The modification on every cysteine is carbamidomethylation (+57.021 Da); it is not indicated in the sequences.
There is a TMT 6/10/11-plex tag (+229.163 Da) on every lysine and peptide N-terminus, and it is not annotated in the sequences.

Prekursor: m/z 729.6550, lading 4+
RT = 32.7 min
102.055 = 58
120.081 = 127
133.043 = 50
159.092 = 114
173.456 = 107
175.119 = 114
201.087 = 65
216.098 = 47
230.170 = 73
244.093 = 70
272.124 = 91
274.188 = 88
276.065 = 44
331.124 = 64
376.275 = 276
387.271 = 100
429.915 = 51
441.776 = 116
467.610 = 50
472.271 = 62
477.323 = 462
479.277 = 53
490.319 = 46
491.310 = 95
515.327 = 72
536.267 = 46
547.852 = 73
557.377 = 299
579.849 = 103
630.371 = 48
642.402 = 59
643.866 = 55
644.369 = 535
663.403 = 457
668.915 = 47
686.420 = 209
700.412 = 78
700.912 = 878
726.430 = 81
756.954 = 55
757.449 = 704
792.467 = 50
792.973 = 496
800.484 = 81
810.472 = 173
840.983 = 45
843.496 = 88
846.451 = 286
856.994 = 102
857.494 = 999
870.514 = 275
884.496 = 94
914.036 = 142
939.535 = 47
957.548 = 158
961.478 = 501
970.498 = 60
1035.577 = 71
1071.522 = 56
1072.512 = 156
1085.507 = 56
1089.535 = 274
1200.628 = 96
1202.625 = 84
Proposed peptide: QNLSKEELIAELQDCEGLIVR
Match confidence: 99%
Alternative assignments: none found
PTMs: only the fixed ones
Elemental formula: C120[13C]8H217N31[15N]2O41S
Precursor mass error: +2.4 ppm
Explained intensity: 63%
Cleavages seen: 16 of 20
Neutral mass: 2914.591 Da
Stretches of unproven order: Q1-N2, L3-K5, G17-L18
Fragment ions: 102.06 -> imm. E | 133.04 -> imm. C(cam) | 175.12 -> y1 | 201.09 -> internal-AE | 216.10 -> internal-QD-CO | 230.17 -> cleaved tag | 244.09 -> internal-QD | 274.19 -> y2 | 276.07 -> internal-DC | 387.27 -> y3 | 472.27 -> b2 | 515.33 -> b5 2+ | 536.27 -> y9-H2O 2+ | 557.38 -> y5 | 579.85 -> b6 2+ | 644.37 -> b7 2+ | 686.42 -> y6 | 700.91 -> b8 2+ | 757.45 -> b9 2+ | 792.97 -> b10 2+ | 846.45 -> y7 | 857.49 -> b11 2+ | 914.04 -> b12 2+ | 961.48 -> y8 | 1035.58 -> b14 2+ | 1071.52 -> y9-H2O | 1072.51 -> y9-NH3 | 1089.54 -> y9 | 1202.63 -> y10

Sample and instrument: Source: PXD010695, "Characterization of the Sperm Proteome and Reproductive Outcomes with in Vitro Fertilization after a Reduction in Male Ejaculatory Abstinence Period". organism=Homo sapiens. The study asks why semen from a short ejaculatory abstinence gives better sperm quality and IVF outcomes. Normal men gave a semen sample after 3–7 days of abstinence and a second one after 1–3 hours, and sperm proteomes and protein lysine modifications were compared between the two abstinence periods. Conditions of this sample: material: sperm from semen; clinical group: normal. The sample was digested using trypsin. MS instrument: Orbitrap Fusion | fragmentation: HCD.